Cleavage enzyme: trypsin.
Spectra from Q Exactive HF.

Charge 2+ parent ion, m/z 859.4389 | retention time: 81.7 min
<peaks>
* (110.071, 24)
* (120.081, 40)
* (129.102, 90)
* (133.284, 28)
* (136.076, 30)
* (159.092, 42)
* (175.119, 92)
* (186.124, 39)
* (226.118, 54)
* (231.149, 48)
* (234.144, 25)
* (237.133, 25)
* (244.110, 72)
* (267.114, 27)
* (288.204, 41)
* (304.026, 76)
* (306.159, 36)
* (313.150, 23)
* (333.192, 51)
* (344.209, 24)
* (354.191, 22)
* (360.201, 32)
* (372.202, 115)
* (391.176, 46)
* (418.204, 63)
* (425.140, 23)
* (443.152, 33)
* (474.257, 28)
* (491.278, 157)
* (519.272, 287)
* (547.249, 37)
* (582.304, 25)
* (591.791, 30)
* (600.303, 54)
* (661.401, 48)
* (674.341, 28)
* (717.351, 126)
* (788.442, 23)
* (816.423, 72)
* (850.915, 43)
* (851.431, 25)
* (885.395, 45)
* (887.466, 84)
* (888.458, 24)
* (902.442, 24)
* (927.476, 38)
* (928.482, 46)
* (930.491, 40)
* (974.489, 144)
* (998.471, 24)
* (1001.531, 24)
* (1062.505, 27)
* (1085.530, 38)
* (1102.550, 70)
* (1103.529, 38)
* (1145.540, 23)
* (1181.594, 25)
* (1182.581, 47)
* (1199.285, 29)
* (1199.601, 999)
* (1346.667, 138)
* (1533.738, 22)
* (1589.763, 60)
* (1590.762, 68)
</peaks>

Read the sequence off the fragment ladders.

Given a precursor m/z of 859.4389 and a charge of 2+, the neutral mass equals 1716.863 Da.

y ions, from the C-terminus, starting at water plus a proton (19.018):
y1 175.119: +156.101 = R
y3 418.204: +243.085 = possibly D + Q, or E + N, or G + W (order not shown)
y4 547.249: +129.045 = E
y6 717.351: +170.102 = possibly A + V, or G + L/I (order not shown)
y7 816.423: +99.072 = V
y8 887.466: +71.043 = A
y9 974.489: +87.023 = S
y10 1102.550: +128.061 = Q
y11 1199.601: +97.051 = P
y12 1346.667: +147.066 = F
y14 1589.763: +243.096 = possibly D + Q, or E + N, or G + W (order not shown)
From the final y ion to the full peptide (MH+): 128.11 = K

Reading from the N-terminal end, the b series starts at a proton (1.007):
b2 186.124: +185.117 = possibly G + K (order not shown)
b3 372.202: +186.078 = W
b4 519.272: +147.070 = F
b? 902.442: +383.170 = a stretch that the mass alone does not identify

Given the precursor mass, the b ion at 186.124 and the y ion at 1589.763 break bonds that are 57.01 apart: G

From these steps alone: KGWFPQSAV<170.102>E<243.085>R.

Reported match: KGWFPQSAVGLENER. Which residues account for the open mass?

170.102: GL, 170.106 by calculation
243.085: NE, 243.086 by calculation
Total: 1716.858 Da calculated, 1716.863 Da from the precursor.

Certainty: high
Peak identities: 120.081: imm(F); 159.092: imm(W); 175.119: y_1+; 186.124: b_2+; 226.118: int(PQ); 244.110: int(GW); 313.150: int(PQS); 344.209: a_3+; 354.191: b_3-H2O+; 372.202: b_3+; 391.176: int(GWF); 418.204: y_3+; 491.278: a_4+; 519.272: b_4+; 547.249: y_4+; 591.791: y_11-NH3++; 600.303: y_11++; 717.351: y_6+; 816.423: y_7+; 850.915: prec-NH3++; 887.466: y_8+; 902.442: b_8+; 974.489: y_9+; 1001.531: b_9+; 1085.530: y_10-NH3+; 1102.550: y_10+; 1181.594: y_11-H2O+; 1182.581: y_11-NH3+; 1199.601: y_11+; 1346.667: y_12+; 1589.763: y_14+; 1590.762: y_14+ M+1